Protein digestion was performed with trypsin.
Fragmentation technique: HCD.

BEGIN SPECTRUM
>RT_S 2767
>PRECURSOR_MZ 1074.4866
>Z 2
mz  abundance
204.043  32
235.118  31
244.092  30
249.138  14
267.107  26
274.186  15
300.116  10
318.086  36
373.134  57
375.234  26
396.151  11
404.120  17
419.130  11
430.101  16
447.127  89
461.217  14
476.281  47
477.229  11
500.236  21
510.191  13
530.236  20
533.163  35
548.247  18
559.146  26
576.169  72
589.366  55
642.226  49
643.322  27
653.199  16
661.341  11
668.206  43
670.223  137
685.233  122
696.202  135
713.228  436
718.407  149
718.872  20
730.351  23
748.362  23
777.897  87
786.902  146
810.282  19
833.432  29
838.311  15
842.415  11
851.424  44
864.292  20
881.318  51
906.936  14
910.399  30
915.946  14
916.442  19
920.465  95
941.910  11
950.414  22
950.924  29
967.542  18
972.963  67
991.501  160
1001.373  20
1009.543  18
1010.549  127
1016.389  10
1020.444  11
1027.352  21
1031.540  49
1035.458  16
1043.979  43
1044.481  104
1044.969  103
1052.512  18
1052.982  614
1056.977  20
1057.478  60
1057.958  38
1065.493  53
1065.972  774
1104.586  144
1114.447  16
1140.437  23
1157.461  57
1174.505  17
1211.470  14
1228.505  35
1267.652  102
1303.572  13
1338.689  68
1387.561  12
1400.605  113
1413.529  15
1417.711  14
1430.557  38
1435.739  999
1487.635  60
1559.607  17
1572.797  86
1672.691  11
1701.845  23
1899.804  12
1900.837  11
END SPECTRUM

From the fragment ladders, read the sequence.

The precursor m/z of 1074.4866 at charge 2+ translates to a neutral mass of 2146.959 Da.

y ladder as read from the C-terminus, with water plus a proton (19.018) as the base:
y2 274.186: +255.168 = possibly R + V (order not shown)
y3 375.234: +101.048 = T
y4 476.281: +101.047 = T
y5 589.366: +113.085 = L/I
y6 718.407: +129.041 = E
y7 833.432: +115.025 = D
y8 920.465: +87.033 = S
y9 991.501: +71.036 = A
y10 1104.586: +113.085 = L/I
y11 1267.652: +163.066 = Y
y12 1338.689: +71.037 = A
y13 1435.739: +97.050 = P
y14 1572.797: +137.058 = H
y15 1701.845: +129.048 = E
Taking the last y ion from MH+ leaves 446.12 = a gap of unknown composition

b ladder (N-terminus first), start = proton (1.007):
b1 204.043: +203.036 = C(+57.02) with the terminal +43.01
b2 318.086: +114.043 = N
b3 447.127: +129.041 = E
b4 576.169: +129.042 = E
b5 713.228: +137.059 = H
b6 810.282: +97.054 = P
b7 881.318: +71.036 = A
b9 1157.461: +276.143 = possibly L/I + Y (order not shown)
b10 1228.505: +71.044 = A
b12 1430.557: +202.052 = possibly D + S (order not shown)
b13 1559.607: +129.050 = E
b14 1672.691: +113.084 = L/I

Sequence with mass gaps: (+43.01)-C(+57.02)NEEHPAYLASDELTT{255.168}. Read L as L or I.

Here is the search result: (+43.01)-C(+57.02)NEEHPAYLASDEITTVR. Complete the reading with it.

255.168: VR, 255.170 by calculation
Whole peptide: calculated 2146.959 Da, measured 2146.959.

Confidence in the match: 0.99
Labelled peaks: 204.04 b1; 235.12 int(HP); 244.09 int(NE); 267.11 int(EH); 274.19 y2; 318.09 b2; 373.13 int(NEE); 375.23 y3; 396.15 int(EEH); 419.13 a3; 430.10 b3-17; 447.13 b3; 476.28 y4; 510.19 int(NEEH); 559.15 b4-17; 576.17 b4; 589.37 y5; 685.23 a5; 696.20 b5-17; 713.23 b5; 718.41 y6; 777.90 y14-18^2; 786.90 y14^2; 810.28 b6; 833.43 y7; 842.42 y15-18^2; 851.42 y15^2; 864.29 b7-17; 881.32 b7; 906.94 y16-18^2; 915.95 y16^2; 916.44 y16^2+i; 920.47 y8; 972.96 y17^2; 991.50 y9; 1027.35 b8-17; 1065.97 parent-17^2; 1104.59 y10; 1140.44 b9-17; 1157.46 b9; 1211.47 b10-17; 1228.51 b10; 1267.65 y11; 1338.69 y12; 1413.53 b12-17; 1430.56 b12; 1435.74 y13; 1559.61 b13; 1572.80 y14; 1672.69 b14; 1701.85 y15